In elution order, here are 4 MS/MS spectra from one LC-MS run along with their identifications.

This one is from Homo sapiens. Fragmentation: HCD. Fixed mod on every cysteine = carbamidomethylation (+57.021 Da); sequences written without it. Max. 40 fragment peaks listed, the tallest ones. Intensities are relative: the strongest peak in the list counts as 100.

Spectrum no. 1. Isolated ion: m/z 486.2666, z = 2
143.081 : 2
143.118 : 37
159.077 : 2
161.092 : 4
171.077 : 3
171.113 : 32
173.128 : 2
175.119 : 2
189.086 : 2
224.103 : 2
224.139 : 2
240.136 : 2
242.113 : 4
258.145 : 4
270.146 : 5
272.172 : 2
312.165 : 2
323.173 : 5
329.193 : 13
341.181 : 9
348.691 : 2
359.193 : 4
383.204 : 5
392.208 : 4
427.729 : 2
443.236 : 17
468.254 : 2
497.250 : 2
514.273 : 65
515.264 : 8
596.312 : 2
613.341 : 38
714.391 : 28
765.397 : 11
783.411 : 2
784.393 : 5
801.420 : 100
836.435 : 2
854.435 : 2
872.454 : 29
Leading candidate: VASTVANGPR
Certainty: 0.99
Modifications: none
Annotated peaks:
143.081 : 2 (n/a)
143.118 : 37 (a2)
159.077 : 2 (int. AS)
161.092 : 4 (int. ST-CO)
171.077 : 3 (int. ST-H2O)
171.113 : 32 (b2)
173.128 : 2 (n/a)
175.119 : 2 (y1)
189.086 : 2 (int. ST)
224.103 : 2 (n/a)
224.139 : 2 (n/a)
240.136 : 2 (b3-H2O)
242.113 : 4 (n/a)
258.145 : 4 (b3)
270.146 : 5 (n/a)
272.172 : 2 (y2)
312.165 : 2 (y3-NH3)
323.173 : 5 (n/a)
329.193 : 13 (y3)
341.181 : 9 (b4-H2O)
348.691 : 2 (y7-H2O 2+)
359.193 : 4 (b4)
383.204 : 5 (n/a)
392.208 : 4 (y8-H2O 2+)
427.729 : 2 (y9-H2O 2+)
443.236 : 17 (y4)
468.254 : 2 (n/a)
497.250 : 2 (y5-NH3)
514.273 : 65 (y5)
515.264 : 8 (n/a)
596.312 : 2 (y6-NH3)
613.341 : 38 (y6)
714.391 : 28 (y7)
765.397 : 11 (n/a)
783.411 : 2 (y8-H2O)
784.393 : 5 (y8-NH3)
801.420 : 100 (y8)
836.435 : 2 (n/a)
854.435 : 2 (n/a)
872.454 : 29 (y9)

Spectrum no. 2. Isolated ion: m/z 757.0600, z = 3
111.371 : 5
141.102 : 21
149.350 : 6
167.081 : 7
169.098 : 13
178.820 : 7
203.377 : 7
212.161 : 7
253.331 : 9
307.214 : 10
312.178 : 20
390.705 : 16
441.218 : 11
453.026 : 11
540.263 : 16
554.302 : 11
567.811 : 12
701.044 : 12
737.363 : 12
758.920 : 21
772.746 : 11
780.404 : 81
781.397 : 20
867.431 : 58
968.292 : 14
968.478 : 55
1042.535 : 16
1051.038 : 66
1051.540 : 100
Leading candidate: PAPLARPSPAGSAQTSPELEHR
Certainty: 0.90
Modifications: none
Annotated peaks:
111.371 : 5 (n/a)
141.102 : 21 (a2)
149.350 : 6 (n/a)
167.081 : 7 (n/a)
169.098 : 13 (b2)
178.820 : 7 (n/a)
203.377 : 7 (n/a)
212.161 : 7 (n/a)
253.331 : 9 (n/a)
307.214 : 10 (n/a)
312.178 : 20 (y2)
390.705 : 16 (y6 2+)
441.218 : 11 (y3)
453.026 : 11 (n/a)
540.263 : 16 (y9-NH3 2+)
554.302 : 11 (y4)
567.811 : 12 (n/a)
701.044 : 12 (n/a)
737.363 : 12 (n/a)
758.920 : 21 (n/a)
772.746 : 11 (n/a)
780.404 : 81 (y6)
781.397 : 20 (n/a)
867.431 : 58 (y7)
968.292 : 14 (n/a)
968.478 : 55 (y8)
1042.535 : 16 (y20-NH3 2+)
1051.038 : 66 (y20 2+)
1051.540 : 100 (y20 2+ 13C)

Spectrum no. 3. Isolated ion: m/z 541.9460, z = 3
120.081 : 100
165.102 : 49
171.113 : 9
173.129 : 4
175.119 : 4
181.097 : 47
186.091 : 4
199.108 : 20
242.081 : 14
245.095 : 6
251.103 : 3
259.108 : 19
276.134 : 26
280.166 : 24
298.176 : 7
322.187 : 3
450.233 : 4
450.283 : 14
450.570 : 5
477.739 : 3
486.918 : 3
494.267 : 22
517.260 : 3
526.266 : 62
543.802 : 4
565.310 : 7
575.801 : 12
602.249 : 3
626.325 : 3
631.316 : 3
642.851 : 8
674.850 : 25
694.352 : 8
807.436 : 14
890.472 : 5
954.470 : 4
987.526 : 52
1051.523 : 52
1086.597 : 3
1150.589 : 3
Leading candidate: FQPTVPM[+15.9949]LEDKFR
Certainty: 0.99
Modifications: oxidation on M7
Annotated peaks:
120.081 : 100 (imm F)
165.102 : 49 (n/a)
171.113 : 9 (int. PT-CO)
173.129 : 4 (n/a)
175.119 : 4 (y1)
181.097 : 47 (int. PT-H2O)
186.091 : 4 (n/a)
199.108 : 20 (int. PT)
242.081 : 14 (n/a)
245.095 : 6 (int. PM[+15.9949])
251.103 : 3 (n/a)
259.108 : 19 (b2-NH3)
276.134 : 26 (b2)
280.166 : 24 (int. PTV-H2O)
298.176 : 7 (int. PTV)
322.187 : 3 (y2)
450.233 : 4 (y11 3+)
450.283 : 14 (y3)
450.570 : 5 (y11 3+ 13C)
477.739 : 3 (y7 2+)
486.918 : 3 (n/a)
494.267 : 22 (y8-CH4SO 2+)
517.260 : 3 (y8-H2O 2+)
526.266 : 62 (y8 2+)
543.802 : 4 (y9-CH4SO 2+)
565.310 : 7 (y4)
575.801 : 12 (y9 2+)
602.249 : 3 (int. PM[+15.9949]LED)
626.325 : 3 (y10 2+)
631.316 : 3 (n/a)
642.851 : 8 (y11-CH4SO 2+)
674.850 : 25 (y11 2+)
694.352 : 8 (y5)
807.436 : 14 (y6)
890.472 : 5 (y7-CH4SO)
954.470 : 4 (y7)
987.526 : 52 (y8-CH4SO)
1051.523 : 52 (y8)
1086.597 : 3 (y9-CH4SO)
1150.589 : 3 (y9)

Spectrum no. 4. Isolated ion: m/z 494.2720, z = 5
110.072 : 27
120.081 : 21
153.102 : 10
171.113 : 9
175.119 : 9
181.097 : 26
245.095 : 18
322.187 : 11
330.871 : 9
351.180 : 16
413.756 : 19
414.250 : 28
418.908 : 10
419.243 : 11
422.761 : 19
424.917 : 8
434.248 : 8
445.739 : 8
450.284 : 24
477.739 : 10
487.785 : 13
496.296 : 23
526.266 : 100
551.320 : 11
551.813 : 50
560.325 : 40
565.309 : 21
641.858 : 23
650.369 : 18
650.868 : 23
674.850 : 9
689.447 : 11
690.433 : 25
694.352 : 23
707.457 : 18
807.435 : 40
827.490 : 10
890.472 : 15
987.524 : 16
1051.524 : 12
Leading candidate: QIRPVIHFQPTVPM[+15.9949]LEDKFR
Certainty: 0.99
Modifications: oxidation on M14
Annotated peaks:
110.072 : 27 (imm H)
120.081 : 21 (imm F)
153.102 : 10 (n/a)
171.113 : 9 (n/a)
175.119 : 9 (y1)
181.097 : 26 (n/a)
245.095 : 18 (int. PM[+15.9949])
322.187 : 11 (y2)
330.871 : 9 (n/a)
351.180 : 16 (y8 3+)
413.756 : 19 (b7-H2O 2+)
414.250 : 28 (b7-NH3 2+)
418.908 : 10 (n/a)
419.243 : 11 (n/a)
422.761 : 19 (b7 2+)
424.917 : 8 (n/a)
434.248 : 8 (n/a)
445.739 : 8 (y7-CH4SO 2+)
450.284 : 24 (y3)
477.739 : 10 (y7 2+)
487.785 : 13 (b8-NH3 2+)
496.296 : 23 (b8 2+)
526.266 : 100 (y8 2+)
551.320 : 11 (b9-H2O 2+)
551.813 : 50 (b9-NH3 2+)
560.325 : 40 (b9 2+)
565.309 : 21 (y4)
641.858 : 23 (n/a)
650.369 : 18 (b11-H2O 2+)
650.868 : 23 (b11-H2O 2+ 13C)
674.850 : 9 (y11 2+)
689.447 : 11 (b6-H2O)
690.433 : 25 (b6-NH3)
694.352 : 23 (y5)
707.457 : 18 (b6)
807.435 : 40 (y6)
827.490 : 10 (b7-NH3)
890.472 : 15 (y7-CH4SO)
987.524 : 16 (y8-CH4SO)
1051.524 : 12 (y8)